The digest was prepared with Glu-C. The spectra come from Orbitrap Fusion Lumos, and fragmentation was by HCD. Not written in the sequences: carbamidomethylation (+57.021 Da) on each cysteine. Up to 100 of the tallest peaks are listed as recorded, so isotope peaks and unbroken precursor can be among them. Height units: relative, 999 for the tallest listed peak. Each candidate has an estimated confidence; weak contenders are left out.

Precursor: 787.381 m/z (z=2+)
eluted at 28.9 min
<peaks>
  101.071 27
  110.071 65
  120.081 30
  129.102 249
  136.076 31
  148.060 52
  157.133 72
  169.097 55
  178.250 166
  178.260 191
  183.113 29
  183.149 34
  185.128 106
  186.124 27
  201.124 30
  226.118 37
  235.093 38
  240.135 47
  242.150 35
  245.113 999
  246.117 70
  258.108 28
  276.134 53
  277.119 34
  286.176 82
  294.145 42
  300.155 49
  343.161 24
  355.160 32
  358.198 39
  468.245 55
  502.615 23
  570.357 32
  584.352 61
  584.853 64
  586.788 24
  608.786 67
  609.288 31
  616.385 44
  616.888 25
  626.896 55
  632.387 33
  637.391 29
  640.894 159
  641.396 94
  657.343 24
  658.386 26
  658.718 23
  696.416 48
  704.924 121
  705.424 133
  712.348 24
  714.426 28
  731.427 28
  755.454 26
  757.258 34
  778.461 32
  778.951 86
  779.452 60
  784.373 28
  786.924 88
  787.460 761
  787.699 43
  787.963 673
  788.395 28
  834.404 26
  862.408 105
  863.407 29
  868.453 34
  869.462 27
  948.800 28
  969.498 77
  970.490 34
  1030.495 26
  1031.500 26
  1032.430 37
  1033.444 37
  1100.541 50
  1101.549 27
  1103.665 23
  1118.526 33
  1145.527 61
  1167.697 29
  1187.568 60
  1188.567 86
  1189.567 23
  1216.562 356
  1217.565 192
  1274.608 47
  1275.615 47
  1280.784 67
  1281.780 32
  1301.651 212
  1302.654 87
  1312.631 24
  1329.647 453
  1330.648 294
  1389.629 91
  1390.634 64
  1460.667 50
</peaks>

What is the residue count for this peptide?
Length: 14 residues.

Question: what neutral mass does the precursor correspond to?
In daltons, 1572.747, from (m/z − 1.00728) × 2.

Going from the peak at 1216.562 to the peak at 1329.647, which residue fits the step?
Spacing 113.085 -> leucine or isoleucine (L/I), residue mass 113.084.

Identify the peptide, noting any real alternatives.
IADSSMTRPQELPE
Confidence: secure

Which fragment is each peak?
101.07 (imm Q); 148.06 (y1); 157.13 (a2); 185.13 (b2); 226.12 (internal PQ); 245.11 (y2); 246.12 (y2 isotope); 258.11 (internal QE); 300.16 (b3); 355.16 (internal PQE); 358.20 (y3); 468.25 (internal PQEL); 608.79 (b11 2+); 609.29 (b11 2+ isotope); 712.35 (y6); 862.41 (b8); 863.41 (b8 isotope); 868.45 (y7); 869.46 (y7 isotope); 969.50 (y8); 1100.54 (y9); 1101.55 (y9 isotope); 1187.57 (y10); 1188.57 (a11); 1189.57 (a11 isotope); 1216.56 (b11); 1217.57 (b11 isotope); 1274.61 (y11); 1275.62 (y11 isotope); 1301.65 (a12); 1302.65 (a12 isotope); 1312.63 (b12-NH3); 1329.65 (b12); 1330.65 (b12 isotope); 1389.63 (y12); 1390.63 (y12 isotope); 1460.67 (y13)

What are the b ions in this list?
b2, b3, b8, b11 and b12.

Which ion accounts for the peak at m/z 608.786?
m/z 608.786: b11 2+, the first 11 residues (IADSSMTRPQE), charge 2+.

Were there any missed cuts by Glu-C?
Missed sites: 1, after E11.

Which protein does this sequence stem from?
Protein SON (SON, P18583), residues 350 to 363.